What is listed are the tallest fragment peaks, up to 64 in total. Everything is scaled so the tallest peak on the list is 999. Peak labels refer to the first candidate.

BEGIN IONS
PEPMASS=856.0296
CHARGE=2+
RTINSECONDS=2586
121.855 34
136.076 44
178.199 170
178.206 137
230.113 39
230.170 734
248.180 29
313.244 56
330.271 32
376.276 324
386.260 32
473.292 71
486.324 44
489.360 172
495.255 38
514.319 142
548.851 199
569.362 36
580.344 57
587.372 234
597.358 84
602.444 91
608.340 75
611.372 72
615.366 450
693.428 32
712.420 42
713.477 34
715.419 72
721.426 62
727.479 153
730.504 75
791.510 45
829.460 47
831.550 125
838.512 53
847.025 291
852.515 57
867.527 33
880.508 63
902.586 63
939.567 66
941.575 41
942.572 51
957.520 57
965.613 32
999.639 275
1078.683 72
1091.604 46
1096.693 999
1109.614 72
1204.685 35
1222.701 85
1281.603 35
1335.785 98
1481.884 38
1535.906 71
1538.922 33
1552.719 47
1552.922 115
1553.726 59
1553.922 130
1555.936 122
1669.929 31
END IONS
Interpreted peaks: [(230.113, "a2"), (230.170, "tag ion"), (376.276, "y1"), (486.324, "internal QK[TMT6plex]"), (489.360, "y2"), (495.255, "internal PPATQ"), (548.851, "y8^2"), (587.372, "a3"), (597.358, "b3-H2O"), (602.444, "y3"), (608.340, "internal PPATQL"), (615.366, "b3"), (712.420, "b4"), (713.477, "y4-NH3"), (727.479, "y9^2"), (730.504, "y4"), (791.510, "y10^2"), (831.550, "y5"), (847.025, "prec-H2O^2"), (852.515, "a6"), (880.508, "b6"), (902.586, "y6"), (999.639, "y7"), (1078.683, "y8-H2O"), (1091.604, "b8-H2O"), (1096.693, "y8"), (1109.614, "b8"), (1204.685, "b9-H2O"), (1222.701, "b9"), (1335.785, "b10")]
Match: EQK[TMT6plex]PPATQLLK[TMT6plex]
Conf.: high, 99%
Modified residues: a TMT 6/10/11-plex tag on K3 and a TMT 6/10/11-plex tag on K11; Mass error: +0.1 ppm; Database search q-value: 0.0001; Protein match: Cysteine--tRNA ligase, cytoplasmic (Cars1, Q9ER72); Organism: Mus musculus; Precursor neutral mass: 1710.045 Da; Stretches of unproven order: none

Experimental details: Sample from Mus musculus. The protease here was trypsin. Precursors were fragmented using HCD; instrument: Orbitrap Fusion Lumos.